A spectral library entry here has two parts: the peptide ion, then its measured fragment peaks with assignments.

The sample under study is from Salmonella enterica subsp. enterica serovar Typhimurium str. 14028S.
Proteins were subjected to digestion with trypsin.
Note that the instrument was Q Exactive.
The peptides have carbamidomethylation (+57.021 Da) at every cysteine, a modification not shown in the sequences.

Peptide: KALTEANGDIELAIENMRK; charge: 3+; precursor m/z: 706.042
157.133	3,
183.113	2 "b_2-NH3+",
197.166	2,
200.139	2 "b_2+",
215.140	2 "internal LT",
231.098	2 "internal TE",
243.134	6 "internal IE",
295.214	2 "b_3-H2O+",
313.224	4 "b_3+",
396.263	2 "b_4-H2O+",
414.270	2 "b_4+",
428.215	2 "internal AIEN",
543.312	4 "b_5+",
548.300	18 "y_4+",
549.232	2,
563.280	3 "b_11-NH3++",
609.341	2,
614.348	3 "b_6+",
628.338	2 "b_12++",
660.316	4 "y_5-NH3+",
662.330	5,
677.339	48 "y_5+",
700.367	4 "prec-NH3+++",
728.397	3 "b_7+",
733.362	2,
779.394	2,
785.414	3 "b_8+",
790.424	68 "y_6+",
843.429	5,
861.462	86 "y_7+",
882.444	3 "b_9-H2O+",
883.416	3 "b_9-NH3+",
900.442	73 "b_9+",
902.948	4,
957.518	2 "y_8-NH3+",
958.990	2 "y_17++",
968.480	2,
974.547	46 "y_8+",
976.536	3,
985.529	6 "a_10+",
994.511	5 "y_18++",
996.490	2 "b_10-NH3+",
1013.529	28 "b_10+",
1085.585	4 "y_9-H2O+",
1103.590	35 "y_9+",
1124.557	2 "b_11-H2O+",
1125.548	4 "b_11-NH3+",
1142.568	71 "b_11+",
1186.566	2,
1216.658	10 "y_10+",
1255.655	4 "b_12+",
1326.694	9 "b_13+",
1388.718	3 "y_12+",
1389.740	3,
1502.757	11 "y_13+",
1573.778	14 "y_14+",
1640.968	2,
1702.840	9 "y_15+",
1803.885	10 "y_16+",
1916.973	18 "y_17+",
1969.997	12 "b_18+",
1988.015	18 "y_18+",
2100.091	11,
2116.103	100 "prec+"
Confidence: 0.99

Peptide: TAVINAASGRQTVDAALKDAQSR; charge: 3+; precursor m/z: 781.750
173.092	8 "b_2+",
185.166	1,
193.087	1,
227.140	2,
254.539	1,
272.161	10 "b_3+",
299.172	2 "internal INA",
377.807	1,
412.185	1,
433.528	1,
461.249	5 "y_4+",
480.268	4 "y_9++",
576.272	4 "y_5+",
653.678	1,
704.367	5 "y_6+",
722.333	2,
748.065	2 "y_22+++",
776.750	2,
817.449	3 "y_7+",
851.947	5 "y_16++",
888.477	5 "y_8+",
959.526	3 "y_9+",
971.995	2,
981.521	2,
1036.551	1 "y_20++",
1074.548	2 "y_10+",
1114.547	2,
1384.712	3 "b_14+",
1395.967	2,
1561.787	33,
1773.916	19 "y_17+",
1844.956	15 "y_18+",
1958.998	61 "y_19+",
2071.075	7,
2072.084	40 "y_20+",
2170.164	18,
2325.197	7,
2343.229	100 "prec+"
Confidence: 0.99

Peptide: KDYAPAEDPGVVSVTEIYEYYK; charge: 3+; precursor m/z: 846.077
187.108	7 "internal VS",
202.760	3,
231.097	3 "internal TE",
244.129	5 "b_2+",
254.149	5 "internal PGV",
262.151	7,
277.153	4 "internal IY",
293.113	4 "internal YE",
298.140	5 "internal PAE",
310.139	3,
310.176	12 "y_2+",
325.221	4,
341.181	4,
353.215	5 "internal PGVV",
369.176	6 "internal APAE",
406.197	5 "internal EIY",
413.167	21 "internal PAED",
423.460	3,
456.178	5 "internal YEY",
473.239	21 "y_3+",
478.229	19 "b_4+",
479.477	4,
505.578	1,
522.739	4 "b_10++",
547.253	4,
555.282	4,
558.269	6,
572.270	12 "b_11++",
602.283	15 "y_4+",
638.314	5,
646.315	5 "b_6+",
666.309	9,
748.356	5,
765.358	54,
768.387	5,
775.359	11 "b_7+",
804.373	5,
840.781	5,
876.977	6,
878.421	26 "y_6+",
890.382	44 "b_8+",
1007.471	33 "y_7+",
1044.463	78 "b_10+",
1108.518	100 "y_8+",
1110.534	9,
1115.540	6 "a_11+",
1143.530	87 "b_11+",
1207.584	15 "y_9+",
1208.609	13,
1242.610	8 "b_12+",
1243.603	10 "b_12+ 13C",
1244.140	5,
1276.592	6 "y_10-H2O+",
1294.615	72 "y_10+",
1311.614	13 "b_13-H2O+",
1393.685	43 "y_11+",
1513.709	47,
2186.197	8,
2420.623	9
Confidence: 0.99